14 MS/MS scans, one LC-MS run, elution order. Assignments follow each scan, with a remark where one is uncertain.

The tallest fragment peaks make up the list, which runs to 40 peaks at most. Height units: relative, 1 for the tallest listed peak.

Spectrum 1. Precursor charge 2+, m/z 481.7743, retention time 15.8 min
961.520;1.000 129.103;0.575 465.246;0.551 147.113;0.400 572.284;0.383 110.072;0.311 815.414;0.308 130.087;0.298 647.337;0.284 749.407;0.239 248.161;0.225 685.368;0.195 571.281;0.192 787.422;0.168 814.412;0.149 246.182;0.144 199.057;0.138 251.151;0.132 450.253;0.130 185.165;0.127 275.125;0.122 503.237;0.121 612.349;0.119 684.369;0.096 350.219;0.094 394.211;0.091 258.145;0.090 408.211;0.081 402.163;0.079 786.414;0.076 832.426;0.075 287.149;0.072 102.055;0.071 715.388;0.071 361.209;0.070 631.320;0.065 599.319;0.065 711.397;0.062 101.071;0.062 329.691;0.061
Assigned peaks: none
ID: not identified

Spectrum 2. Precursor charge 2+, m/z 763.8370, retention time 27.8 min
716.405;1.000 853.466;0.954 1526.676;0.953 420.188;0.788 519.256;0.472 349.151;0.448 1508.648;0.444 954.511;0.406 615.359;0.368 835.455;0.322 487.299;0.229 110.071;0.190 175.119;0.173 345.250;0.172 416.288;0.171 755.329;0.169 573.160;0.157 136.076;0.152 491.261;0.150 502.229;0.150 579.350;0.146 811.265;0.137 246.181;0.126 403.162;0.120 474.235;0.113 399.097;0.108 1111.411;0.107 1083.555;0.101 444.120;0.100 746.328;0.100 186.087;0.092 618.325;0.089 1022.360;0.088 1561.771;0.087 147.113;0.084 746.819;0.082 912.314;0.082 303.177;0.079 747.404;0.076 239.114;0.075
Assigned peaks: 110.071 is H immonium | 175.119 is y1 | 239.114 is TH internal | 303.177 is y2 | 444.120 is b4 | 487.299 is y4 | 573.160 is b5 | 615.359 is y5 | 716.405 is y6 | 755.329 is prec-NH3^2+ | 811.265 is b7 | 835.455 is y7-H2O | 853.466 is y7 | 912.314 is b8 | 954.511 is y8 | 1022.360 is b9-H2O | 1083.555 is y9 | 1111.411 is b10
ID: C(pyrocam)EGNETHTQALQR
Confidence: 0.70

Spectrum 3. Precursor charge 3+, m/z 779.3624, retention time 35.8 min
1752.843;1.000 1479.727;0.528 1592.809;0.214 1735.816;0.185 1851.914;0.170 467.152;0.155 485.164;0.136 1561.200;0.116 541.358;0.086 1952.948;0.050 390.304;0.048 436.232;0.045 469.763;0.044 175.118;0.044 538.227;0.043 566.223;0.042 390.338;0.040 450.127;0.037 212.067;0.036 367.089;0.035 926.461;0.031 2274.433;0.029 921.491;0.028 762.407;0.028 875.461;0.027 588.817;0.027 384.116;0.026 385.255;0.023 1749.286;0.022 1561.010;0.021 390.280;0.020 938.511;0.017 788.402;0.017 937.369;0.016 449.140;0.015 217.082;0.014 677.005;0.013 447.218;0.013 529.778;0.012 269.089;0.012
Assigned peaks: 175.118 is y1 | 212.067 is b2 | 217.082 is DT internal | 269.089 is b3 | 367.089 is b4-NH3 | 384.116 is b4 | 385.255 is y3 | 467.152 is b5-H2O | 469.763 is y8^2+ | 485.164 is b5 | 529.778 is y9-NH3^2+ | 541.358 is y4 | 566.223 is b6-H2O | 588.817 is y10^2+ | 788.402 is y14-NH3^2+ | 921.491 is y8-NH3 | 926.461 is y16^2+ | 938.511 is y8 | 1479.727 is y13 | 1592.809 is y14 | 1735.816 is y15-NH3 | 1752.843 is y15 | 1851.914 is y16 | 1952.948 is y17
ID: N(-nh3)NGDTVC(cam)ISSETHPNADRPLR
Confidence: 0.35
Runners-up: NN(-nh3)GDTVC(cam)ISSETHPNADRPLR (prob. 0.35)
The doubt is over which residue is modified.

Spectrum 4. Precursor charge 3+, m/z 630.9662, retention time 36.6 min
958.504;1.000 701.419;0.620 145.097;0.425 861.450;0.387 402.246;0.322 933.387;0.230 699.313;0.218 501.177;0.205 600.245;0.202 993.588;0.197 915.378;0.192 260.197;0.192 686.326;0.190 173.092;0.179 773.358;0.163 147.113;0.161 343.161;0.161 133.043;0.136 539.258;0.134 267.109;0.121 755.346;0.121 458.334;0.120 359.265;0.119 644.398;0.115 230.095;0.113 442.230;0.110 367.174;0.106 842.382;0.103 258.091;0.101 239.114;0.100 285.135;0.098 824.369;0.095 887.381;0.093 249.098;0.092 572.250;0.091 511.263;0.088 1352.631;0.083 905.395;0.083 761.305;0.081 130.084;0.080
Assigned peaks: 130.084 is y1-NH3 | 133.043 is C(cam) immonium | 145.097 is a2 | 147.113 is y1 | 173.092 is b2 | 230.095 is C(cam)P-CO internal | 258.091 is C(cam)P internal | 260.197 is y2 | 285.135 is HF internal | 343.161 is GGEV internal | 359.265 is y3 | 367.174 is TQH internal | 458.334 is y4 | 501.177 is PC(cam)GGE internal | 511.263 is a5 | 539.258 is b5 | 600.245 is PC(cam)GGEV internal | 644.398 is y6 | 686.326 is b6 | 701.419 is y7 | 755.346 is b7-H2O | 773.358 is b7 | 861.450 is y8 | 905.395 is a8 | 915.378 is b8-H2O | 933.387 is b8 | 958.504 is y9 | 1352.631 is y12
ID: TATQHFSC(cam)PC(cam)GGEVVLK
Confidence: 0.99
Intensity explained: 78%
Bonds covered: 12 of 16
Source protein: Uncharacterized protein (FUT82_06705, A0A0B7GTJ3)

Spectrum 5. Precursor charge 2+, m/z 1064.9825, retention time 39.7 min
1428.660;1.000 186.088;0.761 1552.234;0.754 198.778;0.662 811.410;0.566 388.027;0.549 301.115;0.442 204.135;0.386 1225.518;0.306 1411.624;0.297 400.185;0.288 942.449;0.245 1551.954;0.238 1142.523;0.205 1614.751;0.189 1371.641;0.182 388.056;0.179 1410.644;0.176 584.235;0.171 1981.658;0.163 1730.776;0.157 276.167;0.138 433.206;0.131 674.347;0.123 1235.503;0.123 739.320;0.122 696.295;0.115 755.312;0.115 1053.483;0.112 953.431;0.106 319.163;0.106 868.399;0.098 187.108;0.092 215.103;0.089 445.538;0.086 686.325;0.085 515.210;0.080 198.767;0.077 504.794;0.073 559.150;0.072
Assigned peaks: 186.088 is b2 | 187.108 is y2-NH3 | 204.135 is y2 | 215.103 is DV internal | 301.115 is b3 | 319.163 is y3 | 400.185 is b4 | 433.206 is y4 | 515.210 is b5 | 584.235 is b6-H2O | 674.347 is y6 | 686.325 is y12^2+ | 811.410 is y7 | 942.449 is y8 | 1053.483 is y9-H2O | 1142.523 is y10 | 1371.641 is y12 | 1410.644 is y13-H2O | 1411.624 is y13-NH3 | 1428.660 is y13 | 1614.751 is y15
ID: NADVDSVGTQAEMHLQNN(deam)GK
Confidence: 0.99
Intensity explained: 58%
Bonds covered: 13 of 19
Source protein: Outer membrane lipoprotein-sorting protein (FUT82_07070, A0AAE6ITR9)

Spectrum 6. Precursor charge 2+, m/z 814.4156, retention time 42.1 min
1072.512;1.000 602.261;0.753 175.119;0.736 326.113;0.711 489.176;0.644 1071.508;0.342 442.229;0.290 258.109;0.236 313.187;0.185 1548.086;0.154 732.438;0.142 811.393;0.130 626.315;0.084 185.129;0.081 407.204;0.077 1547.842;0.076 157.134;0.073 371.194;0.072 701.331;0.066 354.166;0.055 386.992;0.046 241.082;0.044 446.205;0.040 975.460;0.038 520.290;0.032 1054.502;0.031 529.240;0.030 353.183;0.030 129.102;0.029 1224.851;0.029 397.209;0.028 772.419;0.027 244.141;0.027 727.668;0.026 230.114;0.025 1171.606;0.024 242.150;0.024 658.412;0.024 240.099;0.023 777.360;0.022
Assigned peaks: 129.102 is y1-H2O | 157.134 is a2 | 185.129 is b2 | 313.187 is b3 | 397.209 is y3 | 442.229 is b4 | 626.315 is y5 | 811.393 is y7 | 1071.508 is y9 | 1072.512 is y9 M+1
ID: ALQEIPYGQTQSYK as its M+2 isotope
Confidence: 0.99
Intensity explained: 34%
Bonds covered: 7 of 13
Source protein: Methylated-DNA--protein-cysteine methyltransferase (ogt, A0A0B7GYU2)

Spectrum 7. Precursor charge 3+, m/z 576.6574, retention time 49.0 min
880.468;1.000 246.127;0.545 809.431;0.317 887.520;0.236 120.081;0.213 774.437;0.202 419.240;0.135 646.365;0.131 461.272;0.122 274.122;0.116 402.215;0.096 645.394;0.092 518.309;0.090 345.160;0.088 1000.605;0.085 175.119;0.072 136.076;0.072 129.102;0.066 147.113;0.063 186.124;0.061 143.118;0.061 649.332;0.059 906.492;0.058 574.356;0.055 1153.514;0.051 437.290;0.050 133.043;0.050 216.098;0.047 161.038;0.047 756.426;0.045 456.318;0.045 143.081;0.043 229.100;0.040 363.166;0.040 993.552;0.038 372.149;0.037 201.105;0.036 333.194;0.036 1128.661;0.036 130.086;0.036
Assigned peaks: 129.102 is y1-H2O | 130.086 is y1-NH3 | 143.081 is b2 | 147.113 is y1 | 372.149 is NEQ internal | 461.272 is y3 | 574.356 is y4 | 645.394 is y5 | 756.426 is y6-H2O | 774.437 is y6 | 887.520 is y7 | 1000.605 is y8 | 1128.661 is y9
ID: AALTNEQIIEAIK(cam)EK
Confidence: 0.75

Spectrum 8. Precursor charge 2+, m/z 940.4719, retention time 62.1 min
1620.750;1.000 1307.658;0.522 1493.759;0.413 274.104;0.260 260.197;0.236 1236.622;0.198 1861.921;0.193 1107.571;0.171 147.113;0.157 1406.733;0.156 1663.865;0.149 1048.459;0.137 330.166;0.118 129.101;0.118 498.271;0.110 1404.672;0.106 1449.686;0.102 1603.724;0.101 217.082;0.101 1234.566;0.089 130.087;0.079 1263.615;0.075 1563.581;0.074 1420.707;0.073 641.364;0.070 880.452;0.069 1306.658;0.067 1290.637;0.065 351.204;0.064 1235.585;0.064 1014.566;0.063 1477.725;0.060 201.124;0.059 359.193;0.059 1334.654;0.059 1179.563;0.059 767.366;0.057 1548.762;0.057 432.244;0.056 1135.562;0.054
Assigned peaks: none
ID: unassigned

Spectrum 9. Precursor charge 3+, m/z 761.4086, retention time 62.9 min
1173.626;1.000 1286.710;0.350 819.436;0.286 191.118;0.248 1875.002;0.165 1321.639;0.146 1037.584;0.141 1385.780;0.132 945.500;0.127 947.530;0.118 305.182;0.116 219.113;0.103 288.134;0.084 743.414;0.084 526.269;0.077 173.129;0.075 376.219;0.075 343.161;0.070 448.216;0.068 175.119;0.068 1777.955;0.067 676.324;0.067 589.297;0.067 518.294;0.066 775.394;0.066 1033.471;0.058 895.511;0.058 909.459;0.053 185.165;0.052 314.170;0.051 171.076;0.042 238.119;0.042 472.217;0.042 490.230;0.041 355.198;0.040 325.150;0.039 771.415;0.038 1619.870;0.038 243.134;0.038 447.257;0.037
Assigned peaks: 175.119 is y1 | 191.118 is a2 | 219.113 is b2 | 288.134 is b3-H2O | 343.161 is PSAS internal | 355.198 is PEK internal | 447.257 is SFVL internal | 490.230 is PSASF internal | 589.297 is PSASFV internal | 819.436 is y7 | 947.530 is y8 | 1173.626 is y10 | 1286.710 is y11 | 1385.780 is y12 | 1619.870 is y14 | 1777.955 is y16 | 1875.002 is y17
ID: AFSTPSASFVLPEKPFAITDR as its M+1 isotope
Confidence: 0.90
Intensity explained: 64%
Bonds covered: 10 of 20

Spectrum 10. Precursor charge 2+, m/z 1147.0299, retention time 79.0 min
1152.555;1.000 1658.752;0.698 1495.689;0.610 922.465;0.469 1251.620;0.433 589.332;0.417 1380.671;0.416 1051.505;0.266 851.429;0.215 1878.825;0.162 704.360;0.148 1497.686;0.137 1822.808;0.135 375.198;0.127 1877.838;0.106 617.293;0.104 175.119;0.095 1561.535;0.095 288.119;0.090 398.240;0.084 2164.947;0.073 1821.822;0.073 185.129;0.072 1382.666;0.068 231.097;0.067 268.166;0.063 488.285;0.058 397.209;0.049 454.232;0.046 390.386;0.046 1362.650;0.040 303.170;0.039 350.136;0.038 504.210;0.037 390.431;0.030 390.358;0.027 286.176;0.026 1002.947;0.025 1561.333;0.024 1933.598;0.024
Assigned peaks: 175.119 is y1 | 185.129 is b2 | 231.097 is TE internal | 268.166 is b3-H2O | 286.176 is b3 | 288.119 is TEG internal | 350.136 is EGY internal | 375.198 is y3 | 397.209 is b4-H2O | 454.232 is b5-H2O | 488.285 is y4 | 589.332 is y5 | 617.293 is b6-H2O | 704.360 is y6 | 851.429 is y7 | 922.465 is y8 | 1051.505 is y9 | 1152.555 is y10 | 1251.620 is y11 | 1362.650 is y12-H2O | 1380.671 is y12 | 1495.689 is y13 | 1658.752 is y14 | 1821.822 is y15 | 1878.825 is y16
ID: ALTEGYYDEVTEAFDTIAER
Confidence: 0.99
Intensity explained: 86%
Bonds covered: 17 of 19
Source protein: Antigen TyF1 (FUT82_14230, A0A0B7GSH7)

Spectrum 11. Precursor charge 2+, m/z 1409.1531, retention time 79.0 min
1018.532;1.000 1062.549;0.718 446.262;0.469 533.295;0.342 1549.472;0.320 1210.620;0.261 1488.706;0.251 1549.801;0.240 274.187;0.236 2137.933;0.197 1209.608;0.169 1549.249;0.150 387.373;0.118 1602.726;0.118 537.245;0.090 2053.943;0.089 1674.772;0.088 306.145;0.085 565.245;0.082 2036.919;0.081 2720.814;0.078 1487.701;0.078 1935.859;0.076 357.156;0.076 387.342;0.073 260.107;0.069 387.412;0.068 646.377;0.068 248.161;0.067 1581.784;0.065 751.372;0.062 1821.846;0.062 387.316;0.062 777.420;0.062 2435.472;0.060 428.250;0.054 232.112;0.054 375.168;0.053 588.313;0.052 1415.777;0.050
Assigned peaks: 232.112 is C(cam)V-CO internal | 248.161 is y2 | 260.107 is C(cam)V internal | 306.145 is b3 | 428.250 is y4-H2O | 446.262 is y4 | 533.295 is y5 | 565.245 is b5 | 646.377 is y6 | 777.420 is y7 | 1062.549 is y10 | 1209.608 is y11 | 1210.620 is y11 M+1 | 1487.701 is y13 | 1488.706 is y13 M+1 | 1602.726 is y14 | 1935.859 is y17 | 2036.919 is y18
ID: GFTC(cam)VITTDFADYDFPSTMLSPTTK as its M+2 isotope
Confidence: 0.99
Intensity explained: 49%
Bonds covered: 13 of 24
Source protein: Inner membrane protein CreD (FUT82_03580, A0A0B7GZY7)

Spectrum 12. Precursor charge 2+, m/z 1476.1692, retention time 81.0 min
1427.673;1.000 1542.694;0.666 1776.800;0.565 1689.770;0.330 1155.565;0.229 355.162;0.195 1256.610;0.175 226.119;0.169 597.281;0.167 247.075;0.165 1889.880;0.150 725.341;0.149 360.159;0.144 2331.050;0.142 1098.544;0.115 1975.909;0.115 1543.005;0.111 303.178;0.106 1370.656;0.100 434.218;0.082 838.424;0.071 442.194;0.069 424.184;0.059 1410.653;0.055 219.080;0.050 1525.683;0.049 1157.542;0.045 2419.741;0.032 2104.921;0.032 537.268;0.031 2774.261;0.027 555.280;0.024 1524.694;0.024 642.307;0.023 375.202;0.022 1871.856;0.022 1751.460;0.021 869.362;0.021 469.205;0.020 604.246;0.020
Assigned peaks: 219.080 is a2 | 226.119 is PQ internal | 247.075 is b2 | 303.178 is y3 | 355.162 is PQE internal | 360.159 is b3 | 375.202 is LFN internal | 434.218 is y4 | 442.194 is PQES internal | 469.205 is NPQE internal | 555.280 is PQESL internal | 597.281 is y5 | 604.246 is b5-NH3 | 642.307 is PQESLS internal | 725.341 is y6 | 838.424 is y7 | 1098.544 is y9 | 1155.565 is y10 | 1256.610 is y11 | 1370.656 is y12 | 1410.653 is y13-NH3 | 1427.673 is y13 | 1525.683 is y14-NH3 | 1542.694 is y14 | 1689.770 is y15 | 1776.800 is y16 | 1889.880 is y17
ID: DMLFNPQESLSFN(deam)GNTGPYLQYMGAR
Confidence: 0.99
Intensity explained: 88%
Bonds covered: 16 of 25
Source protein: Arginine--tRNA ligase (argS, A0AAE6IVN8)

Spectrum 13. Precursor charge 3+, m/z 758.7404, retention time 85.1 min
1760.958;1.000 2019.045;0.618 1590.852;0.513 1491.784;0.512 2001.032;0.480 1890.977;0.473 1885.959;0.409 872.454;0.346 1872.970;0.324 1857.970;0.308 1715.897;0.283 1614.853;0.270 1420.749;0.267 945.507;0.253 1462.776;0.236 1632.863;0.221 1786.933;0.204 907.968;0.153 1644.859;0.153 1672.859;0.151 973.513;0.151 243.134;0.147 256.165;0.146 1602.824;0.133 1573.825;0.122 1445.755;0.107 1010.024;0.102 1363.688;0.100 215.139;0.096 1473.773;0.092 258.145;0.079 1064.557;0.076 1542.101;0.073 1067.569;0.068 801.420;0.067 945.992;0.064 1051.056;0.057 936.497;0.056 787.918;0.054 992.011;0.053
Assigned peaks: none
ID: unknown

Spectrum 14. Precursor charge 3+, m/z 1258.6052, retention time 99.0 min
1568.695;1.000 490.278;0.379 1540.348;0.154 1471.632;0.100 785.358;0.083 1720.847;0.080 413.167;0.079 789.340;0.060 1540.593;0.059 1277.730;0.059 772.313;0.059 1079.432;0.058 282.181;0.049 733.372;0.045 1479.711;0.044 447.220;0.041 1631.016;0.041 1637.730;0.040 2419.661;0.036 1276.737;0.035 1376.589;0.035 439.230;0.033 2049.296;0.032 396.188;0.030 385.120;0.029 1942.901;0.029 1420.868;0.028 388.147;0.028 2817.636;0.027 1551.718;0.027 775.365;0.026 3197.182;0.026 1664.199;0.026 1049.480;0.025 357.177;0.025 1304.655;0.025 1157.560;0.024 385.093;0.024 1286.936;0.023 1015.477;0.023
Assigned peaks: 357.177 is b3 | 413.167 is PEGE internal | 490.278 is y4 | 733.372 is y6 | 1304.655 is b11 | 1471.632 is y12 | 1568.695 is y13
ID: INELLSC(cam)LM(ox)TLLPEGEPLYPPDFYTDQDPAFR as its M+3 isotope
Confidence: 0.60

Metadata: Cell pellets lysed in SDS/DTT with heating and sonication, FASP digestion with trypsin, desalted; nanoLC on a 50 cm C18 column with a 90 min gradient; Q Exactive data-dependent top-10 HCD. Recorded for this sample: organism: Treponema phagedenis; material: cell pellet. Enzyme: trypsin. The spectra were recorded on Q Exactive.